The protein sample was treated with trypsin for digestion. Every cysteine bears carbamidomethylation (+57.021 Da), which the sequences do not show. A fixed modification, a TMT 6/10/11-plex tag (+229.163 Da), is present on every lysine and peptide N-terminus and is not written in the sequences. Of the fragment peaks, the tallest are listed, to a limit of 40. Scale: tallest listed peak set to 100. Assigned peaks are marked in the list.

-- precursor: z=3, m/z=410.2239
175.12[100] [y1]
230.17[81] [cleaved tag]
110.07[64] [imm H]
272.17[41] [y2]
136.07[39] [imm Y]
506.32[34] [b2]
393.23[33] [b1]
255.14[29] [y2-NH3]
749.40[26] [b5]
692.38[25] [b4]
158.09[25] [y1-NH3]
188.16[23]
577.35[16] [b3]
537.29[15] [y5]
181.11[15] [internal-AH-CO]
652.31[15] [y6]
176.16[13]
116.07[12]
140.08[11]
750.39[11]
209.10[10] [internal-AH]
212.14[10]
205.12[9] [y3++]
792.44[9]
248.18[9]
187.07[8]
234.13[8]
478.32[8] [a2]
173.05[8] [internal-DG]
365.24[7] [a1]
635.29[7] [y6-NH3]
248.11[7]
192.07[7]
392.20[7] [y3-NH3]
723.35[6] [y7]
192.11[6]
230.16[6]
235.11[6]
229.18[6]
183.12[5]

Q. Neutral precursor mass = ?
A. Taking the proton mass 1.00728 off the m/z and then multiplying by 3 gives 1227.650 Da.

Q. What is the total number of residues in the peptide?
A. A total of 9 residues.

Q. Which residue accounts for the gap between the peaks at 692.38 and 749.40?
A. The observed gap, 57.02, agrees with the residue mass of glycine (G), 57.02.

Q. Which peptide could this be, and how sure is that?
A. YLADGAHPR
Confidence: firm